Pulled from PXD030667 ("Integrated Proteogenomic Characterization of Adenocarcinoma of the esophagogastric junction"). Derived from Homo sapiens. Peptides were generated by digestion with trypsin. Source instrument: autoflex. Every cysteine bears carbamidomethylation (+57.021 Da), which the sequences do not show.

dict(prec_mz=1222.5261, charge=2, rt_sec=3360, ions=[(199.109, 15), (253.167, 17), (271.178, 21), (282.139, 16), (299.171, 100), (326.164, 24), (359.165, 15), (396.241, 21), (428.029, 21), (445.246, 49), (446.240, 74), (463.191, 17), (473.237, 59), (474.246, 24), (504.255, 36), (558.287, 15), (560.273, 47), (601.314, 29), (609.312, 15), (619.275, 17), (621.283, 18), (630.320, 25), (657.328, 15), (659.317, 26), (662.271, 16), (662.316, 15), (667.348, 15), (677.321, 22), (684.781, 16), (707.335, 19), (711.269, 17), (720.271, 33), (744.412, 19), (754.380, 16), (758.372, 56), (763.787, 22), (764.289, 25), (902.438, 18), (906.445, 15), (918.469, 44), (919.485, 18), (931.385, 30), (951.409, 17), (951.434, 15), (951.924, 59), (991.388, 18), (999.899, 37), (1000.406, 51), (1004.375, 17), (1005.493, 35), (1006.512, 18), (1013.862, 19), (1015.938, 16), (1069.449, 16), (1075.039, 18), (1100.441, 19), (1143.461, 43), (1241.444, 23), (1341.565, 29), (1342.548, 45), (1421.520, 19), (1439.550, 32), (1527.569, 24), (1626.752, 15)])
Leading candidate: NALFPEVFSPTPDENS(ph)DQNSR 90%
Modified residues: phosphorylation on S16; Chemical formula: C101H151N28O41P; Calculated monoisotopic mass: 2443.0329 Da; Precursor error: +1.9 ppm; Intensity explained: 49%; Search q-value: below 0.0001; Source protein: Mitotic interactor and substrate of PLK1 (MISP, Q8IVT2); Location: 567-587; Protein's organism: Homo sapiens; Order not fixed by the main ion series: N1-L3, P5-F8, P10-T11, P12-S16, Q18-R21
Explained peaks: 271.178 [a3], 299.171 [b3], 359.165 [y3-17], 446.240 [b4], 473.237 [internal-FPEV], 504.255 [y4], 560.273 [internal-PEVFS], 619.275 [y5], 711.269 [y12-18^2], 720.271 [y12^2], 754.380 [b7-17], 763.787 [y13^2], 764.289 [y13^2 isotope], 918.469 [b8], 931.385 [y8-98], 991.388 [y17-17^2], 999.899 [y17^2], 1000.406 [y17^2 isotope], 1005.493 [b9], 1143.461 [y10-98], 1241.444 [y10], 1341.565 [y12-98], 1421.520 [y12-18], 1439.550 [y12]